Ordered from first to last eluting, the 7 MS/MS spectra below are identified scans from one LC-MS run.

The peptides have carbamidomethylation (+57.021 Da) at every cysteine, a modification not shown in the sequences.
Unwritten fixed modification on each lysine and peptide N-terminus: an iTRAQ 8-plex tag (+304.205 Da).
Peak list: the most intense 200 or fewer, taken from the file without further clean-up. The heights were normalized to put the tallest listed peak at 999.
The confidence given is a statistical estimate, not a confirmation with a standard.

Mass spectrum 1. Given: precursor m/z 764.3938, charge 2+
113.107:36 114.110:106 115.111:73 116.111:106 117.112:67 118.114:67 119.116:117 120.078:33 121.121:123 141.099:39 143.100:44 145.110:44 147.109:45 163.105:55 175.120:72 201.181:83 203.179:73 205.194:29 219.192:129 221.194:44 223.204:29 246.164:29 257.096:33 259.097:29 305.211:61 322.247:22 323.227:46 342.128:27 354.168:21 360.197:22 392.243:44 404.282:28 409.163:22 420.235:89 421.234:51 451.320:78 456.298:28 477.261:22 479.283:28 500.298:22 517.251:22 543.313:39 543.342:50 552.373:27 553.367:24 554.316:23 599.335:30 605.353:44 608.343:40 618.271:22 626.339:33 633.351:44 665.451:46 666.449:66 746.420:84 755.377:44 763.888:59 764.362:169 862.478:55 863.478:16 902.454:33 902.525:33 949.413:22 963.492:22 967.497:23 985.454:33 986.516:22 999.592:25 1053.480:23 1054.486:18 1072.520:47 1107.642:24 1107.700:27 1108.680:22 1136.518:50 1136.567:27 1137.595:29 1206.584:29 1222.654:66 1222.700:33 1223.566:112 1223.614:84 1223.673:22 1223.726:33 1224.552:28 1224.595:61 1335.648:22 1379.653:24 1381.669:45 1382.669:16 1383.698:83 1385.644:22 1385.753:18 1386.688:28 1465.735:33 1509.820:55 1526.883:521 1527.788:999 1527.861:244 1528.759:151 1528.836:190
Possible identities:
  SSFETESPLAR: good
Modifications: only the fixed ones | Intensity explained: 17% | Precursor neutral mass: 1526.773 Da
Labelled peaks:
* 121.121 = reporter
* 119.116 = reporter
* 116.111 = reporter
* 114.110 = reporter
* 115.111 = reporter
* 175.120 = y1
* 117.112 = reporter
* 118.114 = reporter
* 1072.520 = b7
* 755.377 = b4
* 392.243 = b1
* 608.343 = b3-H2O
* 113.107 = reporter
* 626.339 = b3
* 902.454 = y8
* 479.283 = b2
* 456.298 = y4
* 1136.567 = y10
* 1335.648 = b10-H2O

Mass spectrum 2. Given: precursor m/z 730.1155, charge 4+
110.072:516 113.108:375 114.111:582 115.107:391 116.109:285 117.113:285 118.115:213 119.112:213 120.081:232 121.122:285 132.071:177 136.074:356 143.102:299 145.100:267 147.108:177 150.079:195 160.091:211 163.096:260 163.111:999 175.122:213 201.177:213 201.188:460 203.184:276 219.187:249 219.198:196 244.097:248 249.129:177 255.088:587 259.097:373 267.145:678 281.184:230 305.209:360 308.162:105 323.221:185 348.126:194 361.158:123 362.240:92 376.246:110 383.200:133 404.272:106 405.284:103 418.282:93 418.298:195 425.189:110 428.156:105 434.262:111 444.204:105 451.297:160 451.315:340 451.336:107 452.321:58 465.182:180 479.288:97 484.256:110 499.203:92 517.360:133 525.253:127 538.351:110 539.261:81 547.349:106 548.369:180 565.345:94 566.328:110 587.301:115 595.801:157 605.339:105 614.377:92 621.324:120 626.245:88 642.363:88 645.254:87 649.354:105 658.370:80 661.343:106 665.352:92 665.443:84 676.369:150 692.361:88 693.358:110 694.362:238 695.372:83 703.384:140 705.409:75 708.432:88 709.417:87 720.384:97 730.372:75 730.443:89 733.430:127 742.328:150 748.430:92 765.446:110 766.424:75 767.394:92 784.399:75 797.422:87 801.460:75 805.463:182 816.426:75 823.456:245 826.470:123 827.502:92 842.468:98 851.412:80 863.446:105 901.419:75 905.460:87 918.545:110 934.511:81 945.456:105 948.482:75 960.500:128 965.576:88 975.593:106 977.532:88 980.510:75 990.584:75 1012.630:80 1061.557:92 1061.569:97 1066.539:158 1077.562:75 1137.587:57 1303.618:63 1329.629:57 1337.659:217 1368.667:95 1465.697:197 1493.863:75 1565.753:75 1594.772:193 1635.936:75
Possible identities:
  IEFEHTEFEQIEDVSNTNK: good
Modifications: only the fixed ones | Intensity explained: 22% | From protein: Omega-hydroxypalmitate O-feruloyl transferase (Ahy_B08g089022, A0A444XWG1) | Protein's organism: Arachis hypogaea | Precursor neutral mass: 2916.433 Da
Labelled peaks:
* 114.111 = reporter
* 110.072 = immonium H
* 115.107 = reporter
* 113.108 = reporter
* 451.315 = y1
* 116.109 = reporter
* 117.113 = reporter
* 121.122 = reporter
* 823.456 = b4
* 1337.659 = b8
* 118.115 = reporter
* 119.112 = reporter
* 418.298 = b1
* 1594.772 = b10
* 595.801 = b7 2+
* 960.500 = b5
* 547.349 = b2
* 1061.557 = b6
* 452.321 = y1 iso1

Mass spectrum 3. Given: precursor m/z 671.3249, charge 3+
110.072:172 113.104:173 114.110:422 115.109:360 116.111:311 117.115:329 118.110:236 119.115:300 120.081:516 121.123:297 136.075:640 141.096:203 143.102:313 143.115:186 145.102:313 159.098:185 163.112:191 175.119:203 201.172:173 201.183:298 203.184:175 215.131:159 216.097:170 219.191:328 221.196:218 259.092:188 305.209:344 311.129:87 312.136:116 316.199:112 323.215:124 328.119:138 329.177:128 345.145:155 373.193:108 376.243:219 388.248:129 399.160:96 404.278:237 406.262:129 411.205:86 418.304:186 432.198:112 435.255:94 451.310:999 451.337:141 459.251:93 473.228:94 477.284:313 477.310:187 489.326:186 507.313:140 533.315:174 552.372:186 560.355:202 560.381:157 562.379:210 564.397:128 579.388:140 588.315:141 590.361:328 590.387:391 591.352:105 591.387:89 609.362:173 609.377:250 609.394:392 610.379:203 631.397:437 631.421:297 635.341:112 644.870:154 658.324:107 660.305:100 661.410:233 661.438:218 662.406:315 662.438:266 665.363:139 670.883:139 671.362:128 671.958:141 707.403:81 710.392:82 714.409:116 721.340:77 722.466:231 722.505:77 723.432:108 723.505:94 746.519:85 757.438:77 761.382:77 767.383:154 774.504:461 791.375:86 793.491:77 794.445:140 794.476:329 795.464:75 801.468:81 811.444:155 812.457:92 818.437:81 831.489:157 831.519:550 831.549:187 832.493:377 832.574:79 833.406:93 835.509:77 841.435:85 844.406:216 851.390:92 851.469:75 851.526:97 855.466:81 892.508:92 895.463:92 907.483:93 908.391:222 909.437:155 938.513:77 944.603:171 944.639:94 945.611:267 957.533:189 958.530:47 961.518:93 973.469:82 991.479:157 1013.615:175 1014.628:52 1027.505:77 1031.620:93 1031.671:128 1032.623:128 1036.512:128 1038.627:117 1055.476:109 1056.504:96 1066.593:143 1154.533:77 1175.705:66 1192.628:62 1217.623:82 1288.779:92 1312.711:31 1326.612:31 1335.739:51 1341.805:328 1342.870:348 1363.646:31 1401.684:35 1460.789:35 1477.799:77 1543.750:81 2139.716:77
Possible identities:
  ALAAYYFGSEEAM[+15.9949]IR: good
Modifications: oxidation on M13 | Intensity explained: 20% | Precursor neutral mass: 2010.953 Da
Labelled peaks:
* 136.075 = immonium Y
* 631.397 = b4
* 114.110 = reporter
* 115.109 = reporter
* 305.209 = intact tag
* 117.115 = reporter
* 794.476 = b5
* 116.111 = reporter
* 119.115 = reporter
* 121.123 = reporter
* 118.110 = reporter
* 376.243 = b1
* 175.119 = y1
* 957.533 = b6
* 489.326 = b2
* 113.104 = reporter
* 991.479 = y9-CH4SO
* 560.381 = b3
* 1055.476 = y9
* 851.390 = y7
* 958.530 = b6 iso1
Probably mixed in: TALALGISQELGTK/3 at m/z 670.72, with y4 722.466, b5 774.504, b6 831.519, b7 944.603, y7 1066.593

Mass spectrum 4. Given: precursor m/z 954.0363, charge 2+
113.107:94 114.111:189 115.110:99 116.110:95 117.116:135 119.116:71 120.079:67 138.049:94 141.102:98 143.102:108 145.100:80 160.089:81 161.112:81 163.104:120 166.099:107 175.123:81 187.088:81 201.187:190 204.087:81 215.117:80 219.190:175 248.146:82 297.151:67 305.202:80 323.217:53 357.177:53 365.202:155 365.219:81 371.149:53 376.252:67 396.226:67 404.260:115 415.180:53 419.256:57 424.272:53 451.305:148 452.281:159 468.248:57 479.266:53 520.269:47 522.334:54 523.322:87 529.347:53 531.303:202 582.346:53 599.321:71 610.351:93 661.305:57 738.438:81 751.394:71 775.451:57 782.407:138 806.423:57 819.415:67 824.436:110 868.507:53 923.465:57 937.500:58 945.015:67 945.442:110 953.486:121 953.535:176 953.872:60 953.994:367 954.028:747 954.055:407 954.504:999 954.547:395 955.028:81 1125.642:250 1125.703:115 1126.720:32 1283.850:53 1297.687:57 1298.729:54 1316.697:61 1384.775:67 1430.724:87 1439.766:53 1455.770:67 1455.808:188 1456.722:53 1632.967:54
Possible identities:
  FASGDGSLPELQILR: good
Modifications: only the fixed ones | Intensity explained: 25% | From protein: type I protein arginine methyltransferase (Ahy_A04g020799, A0A445DIK1) | Protein's organism: Arachis hypogaea | Precursor neutral mass: 1906.058 Da
Labelled peaks:
* 954.028 = precursor 2+
* 1125.642 = y10
* 114.111 = reporter
* 452.281 = b1
* 782.407 = b5
* 117.116 = reporter
* 115.110 = reporter
* 116.110 = reporter
* 113.107 = reporter
* 610.351 = b3
* 523.322 = b2
* 119.116 = reporter
* 1455.770 = y14
* 945.015 = precursor-H2O 2+
* 1297.687 = y12
* 529.347 = y4
* 582.346 = a3

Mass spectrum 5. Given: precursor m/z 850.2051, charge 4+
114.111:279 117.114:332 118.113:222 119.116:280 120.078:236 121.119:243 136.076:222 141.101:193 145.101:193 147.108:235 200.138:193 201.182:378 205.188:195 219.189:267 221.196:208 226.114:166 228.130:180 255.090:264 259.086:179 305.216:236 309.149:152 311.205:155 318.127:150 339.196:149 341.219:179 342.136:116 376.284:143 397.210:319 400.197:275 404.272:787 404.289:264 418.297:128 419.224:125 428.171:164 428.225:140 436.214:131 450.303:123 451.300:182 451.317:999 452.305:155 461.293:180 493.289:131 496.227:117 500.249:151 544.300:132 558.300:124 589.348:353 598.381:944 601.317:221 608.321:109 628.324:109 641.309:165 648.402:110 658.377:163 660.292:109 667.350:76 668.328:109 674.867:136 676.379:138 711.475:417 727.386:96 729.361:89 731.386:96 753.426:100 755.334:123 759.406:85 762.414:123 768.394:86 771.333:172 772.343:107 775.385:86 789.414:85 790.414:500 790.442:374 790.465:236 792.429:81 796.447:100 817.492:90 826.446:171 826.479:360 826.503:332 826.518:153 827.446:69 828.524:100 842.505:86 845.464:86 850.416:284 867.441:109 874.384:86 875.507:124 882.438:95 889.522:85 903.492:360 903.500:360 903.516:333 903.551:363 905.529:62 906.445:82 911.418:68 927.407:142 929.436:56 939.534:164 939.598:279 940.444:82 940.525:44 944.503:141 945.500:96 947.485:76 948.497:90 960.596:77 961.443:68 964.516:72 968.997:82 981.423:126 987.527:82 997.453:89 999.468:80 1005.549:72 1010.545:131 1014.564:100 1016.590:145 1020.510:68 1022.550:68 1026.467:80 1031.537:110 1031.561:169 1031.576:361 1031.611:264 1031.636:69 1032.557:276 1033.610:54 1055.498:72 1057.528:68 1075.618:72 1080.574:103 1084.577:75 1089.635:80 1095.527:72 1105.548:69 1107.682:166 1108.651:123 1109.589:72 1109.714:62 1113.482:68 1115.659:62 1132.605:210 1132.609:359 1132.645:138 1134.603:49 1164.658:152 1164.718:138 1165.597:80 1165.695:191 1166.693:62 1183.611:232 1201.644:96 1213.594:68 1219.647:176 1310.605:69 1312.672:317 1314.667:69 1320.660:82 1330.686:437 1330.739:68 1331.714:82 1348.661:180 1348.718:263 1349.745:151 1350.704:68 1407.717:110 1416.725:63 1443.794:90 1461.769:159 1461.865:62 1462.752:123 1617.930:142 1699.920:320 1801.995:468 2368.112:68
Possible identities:
  VGQSNLQTSELLNIGDMEGPALDLFK: firm
Modifications: only the fixed ones | Intensity explained: 33% | Precursor neutral mass: 3396.791 Da
Labelled peaks:
* 451.317 = y1
* 598.381 = y2
* 790.414 = y12-NH3 2+
* 1801.995 = b14
* 1330.686 = b10-H2O
* 711.475 = y3
* 790.442 = b5
* 1031.576 = b7
* 903.492 = y14-H2O 2+
* 1132.609 = b8
* 903.516 = b6
* 117.114 = reporter
* 826.503 = y4
* 397.210 = int PALD
* 119.116 = reporter
* 939.598 = y5
* 114.111 = reporter
* 404.289 = b1
* 1348.718 = b10
* 121.119 = reporter
* 118.113 = reporter
* 461.293 = y5-H2O 2+
* 341.219 = int LLN
* 1219.647 = b9
* 1107.682 = y7
* 658.377 = b4-H2O
* 1461.769 = b11
* 318.127 = int TSE
* 376.284 = a1
* 1014.564 = b7-NH3
* 1201.644 = b9-H2O
* 1443.794 = b11-H2O

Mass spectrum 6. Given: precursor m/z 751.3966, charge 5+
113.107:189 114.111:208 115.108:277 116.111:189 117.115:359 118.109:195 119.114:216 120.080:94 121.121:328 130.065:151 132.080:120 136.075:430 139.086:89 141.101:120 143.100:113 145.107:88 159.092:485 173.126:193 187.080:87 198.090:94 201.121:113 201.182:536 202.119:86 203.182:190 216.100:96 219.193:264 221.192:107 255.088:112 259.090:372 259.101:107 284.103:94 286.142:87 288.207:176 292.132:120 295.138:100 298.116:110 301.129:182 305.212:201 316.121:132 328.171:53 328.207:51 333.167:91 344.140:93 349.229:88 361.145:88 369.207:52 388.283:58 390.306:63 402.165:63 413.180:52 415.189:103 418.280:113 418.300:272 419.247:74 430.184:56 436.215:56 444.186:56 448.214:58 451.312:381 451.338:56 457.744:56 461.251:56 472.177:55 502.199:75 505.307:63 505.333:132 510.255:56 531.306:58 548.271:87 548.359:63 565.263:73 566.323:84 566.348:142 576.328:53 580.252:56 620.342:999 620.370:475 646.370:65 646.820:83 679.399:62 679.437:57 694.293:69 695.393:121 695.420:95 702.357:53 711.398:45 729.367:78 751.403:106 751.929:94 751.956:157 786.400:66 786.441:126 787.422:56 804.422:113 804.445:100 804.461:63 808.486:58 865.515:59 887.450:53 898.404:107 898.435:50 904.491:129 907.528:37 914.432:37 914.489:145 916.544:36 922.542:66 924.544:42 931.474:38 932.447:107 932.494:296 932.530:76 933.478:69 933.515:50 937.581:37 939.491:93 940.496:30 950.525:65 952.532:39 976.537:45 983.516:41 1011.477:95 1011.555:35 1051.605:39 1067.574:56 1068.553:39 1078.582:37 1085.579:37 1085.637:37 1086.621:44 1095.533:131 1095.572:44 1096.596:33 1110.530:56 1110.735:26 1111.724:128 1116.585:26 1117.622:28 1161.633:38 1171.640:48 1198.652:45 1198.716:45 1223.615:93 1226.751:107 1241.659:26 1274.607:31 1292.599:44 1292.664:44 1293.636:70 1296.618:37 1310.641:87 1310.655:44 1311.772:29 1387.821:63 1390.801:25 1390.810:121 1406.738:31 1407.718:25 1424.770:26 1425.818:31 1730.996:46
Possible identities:
  LSDPSQYQSIVDAEWNIIYDKLDK: firm
Modifications: only the fixed ones | Intensity explained: 39% | Precursor neutral mass: 3751.947 Da
Labelled peaks:
* 620.342 = b3
* 159.092 = immonium W
* 136.075 = immonium Y
* 451.312 = y1
* 117.115 = reporter
* 121.121 = reporter
* 932.494 = b6
* 115.108 = reporter
* 418.300 = b1
* 119.114 = reporter
* 114.111 = reporter
* 305.212 = intact tag
* 118.109 = reporter
* 116.111 = reporter
* 113.107 = reporter
* 914.489 = b6-H2O
* 566.348 = y2
* 505.333 = b2
* 1111.724 = y4
* 786.441 = b5-H2O
* 1226.751 = y5
* 751.403 = precursor 5+
* 804.445 = b5
* 695.420 = y6 2+
* 1223.615 = b8
* 1310.641 = b9
* 1293.636 = b9-NH3
* 390.306 = a1
* 865.515 = y9 2+
* 808.486 = y8 2+
* 679.437 = y3
* 711.398 = int YDK
* 1095.572 = b7

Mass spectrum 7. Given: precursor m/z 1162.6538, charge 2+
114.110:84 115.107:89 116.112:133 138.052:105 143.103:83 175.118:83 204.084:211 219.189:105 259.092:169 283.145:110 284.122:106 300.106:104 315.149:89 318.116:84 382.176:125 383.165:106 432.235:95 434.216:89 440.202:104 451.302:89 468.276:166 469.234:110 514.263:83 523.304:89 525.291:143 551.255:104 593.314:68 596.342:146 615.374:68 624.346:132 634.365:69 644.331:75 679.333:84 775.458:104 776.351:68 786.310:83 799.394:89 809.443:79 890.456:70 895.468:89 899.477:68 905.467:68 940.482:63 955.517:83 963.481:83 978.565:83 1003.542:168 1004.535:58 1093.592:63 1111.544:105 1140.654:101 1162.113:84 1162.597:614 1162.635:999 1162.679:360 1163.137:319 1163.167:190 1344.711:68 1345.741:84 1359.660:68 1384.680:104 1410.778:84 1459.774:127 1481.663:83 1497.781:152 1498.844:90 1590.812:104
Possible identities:
  YGVQIDIEVLDLLDTASR: good
Modifications: only the fixed ones | Intensity explained: 29% | From protein: UspA domain-containing protein (Ahy_A02g006994, A0A445AJS0) | Protein's organism: Arachis hypogaea | Precursor neutral mass: 2323.293 Da
Labelled peaks:
* 1162.635 = precursor 2+
* 1163.137 = precursor 2+ iso1
* 1003.542 = y9
* 468.276 = b1
* 525.291 = b2
* 116.112 = reporter
* 1459.774 = y13
* 115.107 = reporter
* 114.110 = reporter
* 175.118 = y1
* 644.331 = y6-H2O
* 890.456 = y8
* 1344.711 = y12

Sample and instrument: The sample is from Arachis hypogaea. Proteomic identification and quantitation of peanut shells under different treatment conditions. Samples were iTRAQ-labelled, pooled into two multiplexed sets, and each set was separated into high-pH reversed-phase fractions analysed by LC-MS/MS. Recorded for this sample: run type: fraction series; material: shell; extract: high-pH reversed-phase peptide fraction; itraq channels: mixed treatment conditions. Protease for the digest: trypsin. MS/MS acquired on TripleTOF 5600.